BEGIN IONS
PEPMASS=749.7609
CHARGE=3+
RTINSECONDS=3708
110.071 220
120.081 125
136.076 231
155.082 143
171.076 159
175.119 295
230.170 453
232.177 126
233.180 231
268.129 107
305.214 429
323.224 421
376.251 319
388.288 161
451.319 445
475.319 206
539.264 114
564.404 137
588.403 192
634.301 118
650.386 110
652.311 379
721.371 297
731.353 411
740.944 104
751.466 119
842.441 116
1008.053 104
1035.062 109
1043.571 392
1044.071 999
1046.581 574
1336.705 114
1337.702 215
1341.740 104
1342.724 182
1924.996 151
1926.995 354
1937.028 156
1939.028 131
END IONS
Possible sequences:
* [+304.2071]-AVLYNYRQNQELK[+304.2071] - almost certain, 99%
Calculated mass: 2246.2668 Da; Cleavages seen: 6 of 12; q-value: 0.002; Protein: Complement C3 (C3, P01024); Position in protein: 849-861; Observed mass: 2246.261 Da; Order taken from the database: N5-E11
Annotation: y1 = 451.319, y2 = 564.404, b1 = 376.251, b2 = 475.319, b3 = 588.403, b4 = 751.466, b11++ = 842.441, y6-NH3 = 1046.581, imm Y = 136.076, intact tag = 305.214

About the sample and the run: In terms of species, the sample is from Homo sapiens. The digestion used trypsin. Fragmentation by HCD; spectra measured on Orbitrap Exploris 480.